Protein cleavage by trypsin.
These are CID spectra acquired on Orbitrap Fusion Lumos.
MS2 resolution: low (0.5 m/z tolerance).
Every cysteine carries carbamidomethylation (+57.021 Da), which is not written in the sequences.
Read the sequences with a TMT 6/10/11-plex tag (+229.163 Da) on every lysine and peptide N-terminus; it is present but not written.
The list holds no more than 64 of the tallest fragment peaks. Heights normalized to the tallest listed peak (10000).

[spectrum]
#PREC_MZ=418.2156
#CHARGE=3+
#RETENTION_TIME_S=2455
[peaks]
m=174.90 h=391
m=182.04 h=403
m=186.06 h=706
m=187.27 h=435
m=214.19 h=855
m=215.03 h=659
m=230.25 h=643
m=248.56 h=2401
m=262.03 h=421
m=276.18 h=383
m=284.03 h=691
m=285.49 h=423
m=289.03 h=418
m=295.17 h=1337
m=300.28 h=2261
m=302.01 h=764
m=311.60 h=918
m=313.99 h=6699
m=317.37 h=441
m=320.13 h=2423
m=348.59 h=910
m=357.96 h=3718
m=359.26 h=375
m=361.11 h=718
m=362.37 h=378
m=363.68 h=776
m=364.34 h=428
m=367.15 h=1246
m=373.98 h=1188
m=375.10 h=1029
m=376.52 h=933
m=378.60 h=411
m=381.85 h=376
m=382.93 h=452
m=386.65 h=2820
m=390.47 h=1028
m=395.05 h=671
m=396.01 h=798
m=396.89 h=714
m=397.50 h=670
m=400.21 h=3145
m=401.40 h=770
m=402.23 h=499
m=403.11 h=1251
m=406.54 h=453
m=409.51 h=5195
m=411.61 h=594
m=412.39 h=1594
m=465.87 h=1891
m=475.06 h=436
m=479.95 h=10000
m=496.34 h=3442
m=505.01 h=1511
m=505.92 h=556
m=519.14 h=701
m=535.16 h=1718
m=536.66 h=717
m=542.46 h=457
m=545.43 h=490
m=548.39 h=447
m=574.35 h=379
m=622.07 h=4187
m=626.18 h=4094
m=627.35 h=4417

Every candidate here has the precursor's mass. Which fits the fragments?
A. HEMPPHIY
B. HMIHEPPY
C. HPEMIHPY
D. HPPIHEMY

Answer: A, HEMPPHIY.

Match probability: 0.95
Annotation: 182.04 [y1]; 295.17 [y2]; 626.18 [y5]; 313.99 [y5 2+]; 367.15 [b1]; 496.34 [b2]; 248.56 [b2 2+]; 627.35 [b3]; 479.95 [b6 2+]; 357.96 [b7 3+]; 412.39 [parent-H2O 3+]